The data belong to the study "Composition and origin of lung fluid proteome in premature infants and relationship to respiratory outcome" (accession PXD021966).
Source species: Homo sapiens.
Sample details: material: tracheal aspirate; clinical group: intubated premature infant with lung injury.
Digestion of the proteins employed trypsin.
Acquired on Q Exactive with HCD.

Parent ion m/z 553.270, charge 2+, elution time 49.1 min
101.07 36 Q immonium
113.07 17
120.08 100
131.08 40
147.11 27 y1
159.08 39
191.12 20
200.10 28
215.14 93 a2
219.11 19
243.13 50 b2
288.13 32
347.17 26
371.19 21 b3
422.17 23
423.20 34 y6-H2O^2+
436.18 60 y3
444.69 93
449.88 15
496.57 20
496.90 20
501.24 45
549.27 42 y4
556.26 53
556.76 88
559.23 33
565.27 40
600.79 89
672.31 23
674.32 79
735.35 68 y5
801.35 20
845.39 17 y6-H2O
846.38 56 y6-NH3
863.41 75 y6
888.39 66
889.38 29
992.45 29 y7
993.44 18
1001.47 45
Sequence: LEQWLC(cam)EK [99%]
PTMs: carbamidomethylation on C6 | Calculated mass: 1104.5274 Da | Explained intensity: 35% | Bonds covered: 6 of 7 | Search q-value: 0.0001 | Protein match: Alpha-lactalbumin (LALBA, P00709) | Precursor neutral mass: 1104.525 Da | Order taken from the database: C6-E7